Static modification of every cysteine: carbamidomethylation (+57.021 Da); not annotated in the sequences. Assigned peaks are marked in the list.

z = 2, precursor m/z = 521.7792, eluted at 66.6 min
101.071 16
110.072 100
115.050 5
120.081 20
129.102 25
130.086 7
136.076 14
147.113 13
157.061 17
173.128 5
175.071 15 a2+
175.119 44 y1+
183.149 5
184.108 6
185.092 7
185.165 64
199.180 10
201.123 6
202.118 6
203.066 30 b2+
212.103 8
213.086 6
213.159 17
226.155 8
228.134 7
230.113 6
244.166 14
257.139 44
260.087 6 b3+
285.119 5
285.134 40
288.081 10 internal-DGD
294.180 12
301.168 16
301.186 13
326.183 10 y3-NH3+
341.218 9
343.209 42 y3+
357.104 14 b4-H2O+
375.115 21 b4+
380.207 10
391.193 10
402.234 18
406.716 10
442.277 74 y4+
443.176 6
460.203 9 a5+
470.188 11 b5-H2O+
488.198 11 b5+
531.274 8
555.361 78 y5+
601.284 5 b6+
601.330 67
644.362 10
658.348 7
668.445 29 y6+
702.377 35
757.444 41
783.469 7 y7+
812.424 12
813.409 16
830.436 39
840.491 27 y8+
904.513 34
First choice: SDGDLIVPAR
Certainty: 99%
Other possibilities: none
Formula: C44H75N13O16; Calculated mass: 1041.5455 Da; Precursor mass error: -1.6 ppm; Explained intensity: 34%; Backbone bonds with an ion: 7 of 9; Protein match: Methylmalonic aciduria type A protein, mitochondrial (MMAA, Q8IVH4); Residues: 291-300; Observed mass: 1041.544 Da; Order taken from the database: S1-D2, P8-A9

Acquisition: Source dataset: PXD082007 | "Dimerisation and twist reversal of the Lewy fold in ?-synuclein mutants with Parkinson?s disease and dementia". Sample origin: Homo sapiens. Sample conditions: material: brain; extract: sarkosyl-insoluble fraction; clinical group: Parkinson's disease; method: label-free LC-MS/MS, Q Exactive Plus. Digestion protease: trypsin. Fragmentation type: HCD.